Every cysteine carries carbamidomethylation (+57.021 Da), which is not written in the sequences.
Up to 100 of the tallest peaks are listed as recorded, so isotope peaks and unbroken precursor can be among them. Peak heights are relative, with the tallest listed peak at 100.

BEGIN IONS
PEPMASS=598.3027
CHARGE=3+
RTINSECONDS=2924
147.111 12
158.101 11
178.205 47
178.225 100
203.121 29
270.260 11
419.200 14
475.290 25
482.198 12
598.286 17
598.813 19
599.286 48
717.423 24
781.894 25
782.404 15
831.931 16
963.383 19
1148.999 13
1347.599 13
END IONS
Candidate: MVDKMDQDLK[GG]ISQK
Confidence in the match: strong, 90%
Modifications: a diglycine remnant of ubiquitin on K10
Formula: C74H129N21O26S2
Error: +0.2 ppm
Share of listed intensity explained: 31%
Bonds covered: 5 of 13
Organism: Homo sapiens
Annotated peaks: 203.121 (a2+) | 475.290 (y4+) | 781.894 (y12++) | 717.423 (y5+) | 963.383 (b8+) | 147.111 (y1+) | 482.198 (b8++)

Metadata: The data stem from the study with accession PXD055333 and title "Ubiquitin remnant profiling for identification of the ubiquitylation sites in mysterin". The sample was obtained from Homo sapiens. Sample conditions: strain: HEK293T; material: cells; genotype: mysterin wild type overexpression; extract: K-ε-GG ubiquitin remnant peptide enrichment. enzyme=trypsin. The measurements used Orbitrap Fusion Lumos as the mass spectrometer and HCD for fragmentation.